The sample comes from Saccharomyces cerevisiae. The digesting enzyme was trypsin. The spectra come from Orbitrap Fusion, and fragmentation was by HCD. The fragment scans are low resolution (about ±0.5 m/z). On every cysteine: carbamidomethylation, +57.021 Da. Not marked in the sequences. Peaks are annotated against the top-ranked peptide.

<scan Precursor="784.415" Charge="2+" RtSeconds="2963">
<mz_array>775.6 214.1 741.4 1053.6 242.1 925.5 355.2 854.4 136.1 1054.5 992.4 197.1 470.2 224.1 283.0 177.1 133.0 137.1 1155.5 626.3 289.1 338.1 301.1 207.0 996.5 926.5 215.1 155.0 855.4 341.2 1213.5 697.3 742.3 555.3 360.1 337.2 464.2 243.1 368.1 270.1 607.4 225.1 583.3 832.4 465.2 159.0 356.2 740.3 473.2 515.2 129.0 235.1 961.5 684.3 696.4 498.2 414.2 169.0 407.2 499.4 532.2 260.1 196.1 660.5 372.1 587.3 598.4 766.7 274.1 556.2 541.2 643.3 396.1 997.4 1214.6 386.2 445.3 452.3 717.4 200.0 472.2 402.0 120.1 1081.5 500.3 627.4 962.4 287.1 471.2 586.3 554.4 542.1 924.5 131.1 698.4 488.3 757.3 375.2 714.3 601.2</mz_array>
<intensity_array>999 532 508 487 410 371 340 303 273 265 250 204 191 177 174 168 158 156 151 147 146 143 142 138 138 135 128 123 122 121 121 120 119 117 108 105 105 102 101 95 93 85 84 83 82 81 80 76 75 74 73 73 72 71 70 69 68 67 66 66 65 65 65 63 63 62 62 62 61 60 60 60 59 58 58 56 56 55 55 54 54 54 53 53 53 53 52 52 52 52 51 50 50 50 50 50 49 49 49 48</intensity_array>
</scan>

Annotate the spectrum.
* 155.0 = y1
* 270.1 = y2
* 341.2 = y3
* 470.2 = y4
* 583.3 = y5
* 684.3 = y6
* 741.4 = y7
* 854.4 = y8
* 925.5 = y9
* 996.5 = y10
* 1053.6 = y11
* 1213.5 = y12
* 607.4 = y12^2
* 242.1 = b2
* 355.2 = b3
* 515.2 = b4
* 643.3 = b6
* 714.3 = b7
* 224.1 = b2-18
* 337.2 = b3-18
* 338.1 = b3-17
* 498.2 = b4-17
* 555.3 = b5-17
* 626.3 = b6-17
* 697.3 = b7-17
* 1081.5 = b11-17
* 214.1 = a2
* 775.6 = prec-18^2
* 356.2 = b3 M+1
* 471.2 = y4 M+1
* 627.4 = b6-17 M+1
* 698.4 = b7-17 M+1
* 742.3 = y7 M+1
* 855.4 = y8 M+1
* 926.5 = y9 M+1
* 997.4 = y10 M+1
* 1054.5 = y11 M+1
* 1214.6 = y12 M+1

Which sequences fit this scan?
QLLCGAAIGTIEADK(+8) 99%

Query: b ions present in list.
b2, b3, b4, b6 and b7.

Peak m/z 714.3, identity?
mz=714.3; ion=b7; description=the first 7 residues (QLLCGAA), charge 1+

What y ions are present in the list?
y1, y2, y3, y4, y5, y6, y7, y8, y9, y10, y11 and y12.